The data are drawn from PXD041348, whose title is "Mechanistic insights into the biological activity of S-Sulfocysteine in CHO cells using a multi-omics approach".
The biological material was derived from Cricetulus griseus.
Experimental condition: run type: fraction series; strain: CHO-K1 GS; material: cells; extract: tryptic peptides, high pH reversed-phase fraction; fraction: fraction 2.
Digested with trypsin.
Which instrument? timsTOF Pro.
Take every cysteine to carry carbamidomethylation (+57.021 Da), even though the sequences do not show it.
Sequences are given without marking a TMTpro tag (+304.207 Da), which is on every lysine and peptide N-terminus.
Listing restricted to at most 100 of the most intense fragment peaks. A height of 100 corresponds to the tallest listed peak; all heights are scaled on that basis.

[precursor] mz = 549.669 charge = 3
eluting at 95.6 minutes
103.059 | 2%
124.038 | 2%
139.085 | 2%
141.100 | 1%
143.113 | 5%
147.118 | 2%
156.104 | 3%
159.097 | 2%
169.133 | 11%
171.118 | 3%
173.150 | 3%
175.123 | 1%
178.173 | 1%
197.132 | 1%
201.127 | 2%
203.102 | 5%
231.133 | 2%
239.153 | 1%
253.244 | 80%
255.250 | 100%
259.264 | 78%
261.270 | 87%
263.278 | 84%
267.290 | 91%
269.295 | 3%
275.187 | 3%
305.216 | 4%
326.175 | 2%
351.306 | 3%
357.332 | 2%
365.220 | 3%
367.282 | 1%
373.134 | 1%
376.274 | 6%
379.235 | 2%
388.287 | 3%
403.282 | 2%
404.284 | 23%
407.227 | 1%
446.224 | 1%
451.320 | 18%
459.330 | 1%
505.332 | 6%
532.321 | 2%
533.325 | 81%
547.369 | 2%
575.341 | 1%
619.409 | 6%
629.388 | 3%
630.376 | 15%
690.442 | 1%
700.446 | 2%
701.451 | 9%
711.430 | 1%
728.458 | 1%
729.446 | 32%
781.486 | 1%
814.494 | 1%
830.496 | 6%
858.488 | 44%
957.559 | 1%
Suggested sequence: VEPVEVAAPK [confident, 99%]
Formula: C63[13C]14H129N13[15N]4O21; Calculated mass: 1645.9900 Da; Matched intensity: 28%; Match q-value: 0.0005; Observed mass: 1645.985 Da; Residues the ladder does not order: A8-P9
Fragment annotation:
305.22 → tag ion
404.28 → b1
451.32 → y1
505.33 → a2
533.33 → b2
619.41 → y3
630.38 → b3
690.44 → y4
701.45 → a4
711.43 → b4-H2O
729.45 → b4
830.50 → a5
858.49 → b5
957.56 → b6